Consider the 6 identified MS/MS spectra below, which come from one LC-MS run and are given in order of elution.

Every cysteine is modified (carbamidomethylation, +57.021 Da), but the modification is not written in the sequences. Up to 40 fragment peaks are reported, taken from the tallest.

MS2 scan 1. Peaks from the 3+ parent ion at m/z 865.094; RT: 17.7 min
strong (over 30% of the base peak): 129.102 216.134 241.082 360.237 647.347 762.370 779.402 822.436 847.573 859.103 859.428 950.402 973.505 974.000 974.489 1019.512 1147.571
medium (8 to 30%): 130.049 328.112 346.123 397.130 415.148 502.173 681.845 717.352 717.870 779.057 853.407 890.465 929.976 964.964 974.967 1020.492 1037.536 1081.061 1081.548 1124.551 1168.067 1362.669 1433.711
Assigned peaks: 130.049 [b1], 216.134 [internal-SK], 241.082 [b2-H2O], 328.112 [b3-H2O], 346.123 [b3], 360.237 [y3], 415.148 [b4-H2O], 502.173 [b5-H2O], 647.347 [y6], 681.845 [y12²⁺], 762.370 [y7], 779.057 [y22³⁺], 822.436 [y15²⁺], 859.103 [precursor-H2O³⁺], 859.428 [precursor-NH3³⁺], 890.465 [y8], 929.976 [y17²⁺], 950.402 [b9], 964.964 [b18-H2O²⁺], 973.505 [y18²⁺], 974.000 [y18²⁺ M+1], 1019.512 [y9], 1037.536 [y19²⁺], 1081.061 [y20²⁺], 1147.571 [y10], 1433.711 [y13]
Putative peptide: [Acetyl]-SESSSKSSQPLASKQEKDGTEKRG (almost certain)
Modifications: acetylation on the N-terminus | Formula: C104H177N33O44 | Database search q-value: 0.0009

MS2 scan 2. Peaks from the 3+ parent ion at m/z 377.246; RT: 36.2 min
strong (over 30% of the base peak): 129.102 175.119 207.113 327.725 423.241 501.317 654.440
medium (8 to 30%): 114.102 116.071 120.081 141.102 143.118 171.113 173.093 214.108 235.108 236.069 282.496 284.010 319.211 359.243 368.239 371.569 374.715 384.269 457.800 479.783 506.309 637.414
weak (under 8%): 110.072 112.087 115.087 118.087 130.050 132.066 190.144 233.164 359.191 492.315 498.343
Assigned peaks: 112.087 [R-NH3 immonium], 120.081 [F immonium], 175.119 [y1], 207.113 [internal-SF-CO], 235.108 [internal-SF], 319.211 [y5-NH3²⁺], 327.725 [y5²⁺], 371.569 [precursor-NH3³⁺], 384.269 [y6²⁺], 457.800 [y7²⁺], 492.315 [y8-H2O²⁺], 501.317 [y8²⁺], 637.414 [y5-NH3], 654.440 [y5]
Putative peptide: KSFLPLIRR (almost certain)
Modifications: none | Formula: C53H92N16O11 | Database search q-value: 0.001

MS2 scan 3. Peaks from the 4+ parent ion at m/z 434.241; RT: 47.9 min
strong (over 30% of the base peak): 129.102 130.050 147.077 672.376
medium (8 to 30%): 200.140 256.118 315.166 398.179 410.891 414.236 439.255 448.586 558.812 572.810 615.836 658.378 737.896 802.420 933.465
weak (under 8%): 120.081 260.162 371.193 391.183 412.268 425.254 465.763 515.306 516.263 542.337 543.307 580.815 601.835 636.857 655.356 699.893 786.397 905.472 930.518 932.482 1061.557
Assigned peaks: 120.081 [F immonium], 130.050 [y1-NH3], 147.077 [y1], 200.140 [b2], 260.162 [y2], 315.166 [b3], 410.891 [b12³⁺], 412.268 [internal-ARAL], 414.236 [b4], 448.586 [b13³⁺], 615.836 [b12²⁺], 672.376 [b13²⁺], 737.896 [b14²⁺], 932.482 [b9]
Putative peptide: AKDVKFGADARALMLQ (almost certain)
Modifications: none | Formula: C76H128N22O22S | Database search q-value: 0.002

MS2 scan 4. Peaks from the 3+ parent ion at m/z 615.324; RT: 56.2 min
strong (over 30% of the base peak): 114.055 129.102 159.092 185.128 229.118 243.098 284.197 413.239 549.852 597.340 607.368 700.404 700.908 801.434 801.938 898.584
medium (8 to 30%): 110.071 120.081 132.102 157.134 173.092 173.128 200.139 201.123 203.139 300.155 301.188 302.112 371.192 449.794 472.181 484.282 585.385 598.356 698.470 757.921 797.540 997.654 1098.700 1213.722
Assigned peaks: 114.055 [b1], 159.092 [W immonium], 173.092 [y2], 173.128 [internal-TV-CO], 201.123 [internal-TV], 243.098 [b2], 301.188 [y3], 302.112 [internal-DW], 449.794 [y8²⁺], 549.852 [y10²⁺], 585.385 [y5], 598.356 [y11-H2O²⁺], 607.368 [y11²⁺], 698.470 [y6], 700.404 [y12²⁺], 700.908 [y12²⁺ M+1], 757.921 [y13²⁺], 797.540 [y7], 801.434 [y14²⁺], 801.938 [y14²⁺ M+1], 898.584 [y8], 997.654 [y9], 1098.700 [y10], 1213.722 [y11]
Putative peptide: [Acetyl]-AESDWDTVTVLRKKGP (almost certain)
Modifications: acetylation on the N-terminus | Formula: C81H130N22O27 | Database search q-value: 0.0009

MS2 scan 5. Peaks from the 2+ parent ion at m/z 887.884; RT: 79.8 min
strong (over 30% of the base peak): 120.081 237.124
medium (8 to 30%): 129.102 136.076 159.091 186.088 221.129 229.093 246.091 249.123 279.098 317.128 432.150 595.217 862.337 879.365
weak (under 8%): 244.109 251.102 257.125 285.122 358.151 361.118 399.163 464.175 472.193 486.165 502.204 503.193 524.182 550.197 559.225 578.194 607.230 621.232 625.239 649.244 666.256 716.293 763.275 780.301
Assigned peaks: 120.081 [F immonium], 136.076 [Y immonium], 159.091 [W immonium], 186.088 [internal-NA], 221.129 [internal-TF-CO], 229.093 [internal-NN], 237.124 [y2], 244.109 [internal-GW], 246.091 [internal-MN], 249.123 [internal-TF], 251.102 [a2], 257.125 [internal-NAA], 279.098 [b2], 317.128 [internal-MNA], 358.151 [internal-GWN], 361.118 [internal-DMN], 472.193 [internal-GWNN], 502.204 [internal-WNNS], 524.182 [b4], 578.194 [b5-NH3], 595.217 [b5], 666.256 [b6], 763.275 [b7-NH3], 780.301 [b7], 862.337 [b8-NH3], 879.365 [b8]
Putative peptide: YDMNAANVGWNNSTFA (highly likely)
Modifications: none | Formula: C77H107N21O26S | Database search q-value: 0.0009

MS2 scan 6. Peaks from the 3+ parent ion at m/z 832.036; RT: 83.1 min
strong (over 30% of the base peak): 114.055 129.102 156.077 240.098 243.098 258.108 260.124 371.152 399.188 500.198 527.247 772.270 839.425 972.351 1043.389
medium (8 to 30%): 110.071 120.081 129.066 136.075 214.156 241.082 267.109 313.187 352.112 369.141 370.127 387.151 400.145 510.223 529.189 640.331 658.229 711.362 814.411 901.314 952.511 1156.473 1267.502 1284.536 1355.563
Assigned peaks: 110.071 [H immonium], 114.055 [b1], 156.077 [y1], 240.098 [internal-EQ-H2O], 243.098 [b2], 258.108 [internal-EQ], 267.109 [y2-H2O], 313.187 [internal-QLA], 369.141 [internal-EQE-H2O], 371.152 [b3], 387.151 [internal-EQE], 399.188 [internal-EPTA], 400.145 [y3], 500.198 [b4], 527.247 [internal-PTAEQ], 529.189 [y4], 640.331 [internal-PTAEQL], 658.229 [y5], 772.270 [y6], 901.314 [y7], 972.351 [y8], 1043.389 [y9], 1156.473 [y10], 1267.502 [y11-NH3], 1284.536 [y11], 1355.563 [y12]
Putative peptide: [Acetyl]-AEQEPTAEQLAQIAAENEEDEH (almost certain)
Modifications: acetylation on the N-terminus | Formula: C102H156N28O45 | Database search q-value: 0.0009

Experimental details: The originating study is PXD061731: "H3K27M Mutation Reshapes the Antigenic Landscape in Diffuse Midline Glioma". Biological source: Homo sapiens. The study asks how the H3K27M histone mutation shapes HLA class I peptide presentation in paediatric diffuse midline glioma. Patient-derived H3K27M-mutant cell lines and isogenic lines with the mutant allele knocked out were profiled by immunopeptidomics, basal and after IFN-gamma stimulation. This subset holds the untreated BT245 parental and knockout samples, each as two acetonitrile fraction pools. Sample conditions: strain: BT245; material: cells; genotype: H3K27M knockout (mutant H3F3A allele disrupted); health: diffuse midline glioma, H3K27-altered; treatment: untreated; medium: tumour stem medium; extract: HLA class I immunoprecipitation (W6/32). Protease: none. Setup: Orbitrap Exploris 480, HCD.